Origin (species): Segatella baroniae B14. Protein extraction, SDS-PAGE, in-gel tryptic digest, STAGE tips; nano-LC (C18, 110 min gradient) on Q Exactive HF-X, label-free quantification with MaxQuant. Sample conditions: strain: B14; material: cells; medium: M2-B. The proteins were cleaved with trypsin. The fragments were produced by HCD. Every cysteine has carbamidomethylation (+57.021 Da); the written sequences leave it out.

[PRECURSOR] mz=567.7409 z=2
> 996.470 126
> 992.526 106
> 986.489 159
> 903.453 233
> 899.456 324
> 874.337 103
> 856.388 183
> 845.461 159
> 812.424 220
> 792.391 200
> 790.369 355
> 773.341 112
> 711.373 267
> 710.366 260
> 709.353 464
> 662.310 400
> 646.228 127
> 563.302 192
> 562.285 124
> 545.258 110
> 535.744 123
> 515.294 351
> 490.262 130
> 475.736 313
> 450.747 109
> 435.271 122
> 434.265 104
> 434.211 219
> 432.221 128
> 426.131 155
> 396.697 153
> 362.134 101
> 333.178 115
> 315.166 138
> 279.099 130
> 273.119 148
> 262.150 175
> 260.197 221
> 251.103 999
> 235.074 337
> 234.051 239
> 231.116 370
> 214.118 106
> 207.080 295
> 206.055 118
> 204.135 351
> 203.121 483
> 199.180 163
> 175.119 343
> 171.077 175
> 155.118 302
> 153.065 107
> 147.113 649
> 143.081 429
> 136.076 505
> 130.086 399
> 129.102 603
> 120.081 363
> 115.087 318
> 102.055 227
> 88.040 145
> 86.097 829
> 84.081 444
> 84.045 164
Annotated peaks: 84.05 is imm. E-H2O, 84.08 is imm. K-NH3, 88.04 is a1, 102.06 is imm. E, 120.08 is imm. F, 129.10 is y1-H2O, 130.09 is y1-NH3, 136.08 is imm. Y, 147.11 is y1, 204.14 is y2, 251.10 is a2, 279.10 is b2, 315.17 is y3-H2O, 333.18 is y3, 362.13 is b3-CH4SO, 426.13 is b3, 535.74 is parent-CH4SO++, 545.26 is y5-NH3, 562.29 is y5, 709.35 is y6, 792.39 is y7-CH4SO, 856.39 is y7
First choice: DYM(ox)FQTEGK (firm, 99%)
Formula: C49H71N11O18S | Calculated monoisotopic mass: 1133.4699 Da | Precursor mass error: -2.4 ppm | Bond coverage: 6 of 8 | Protein match: Endonuclease/exonuclease/phosphatase family protein (PBR_1850, D8DUU7) | Order not fixed by the main ion series: D1-Y2, Q5-T6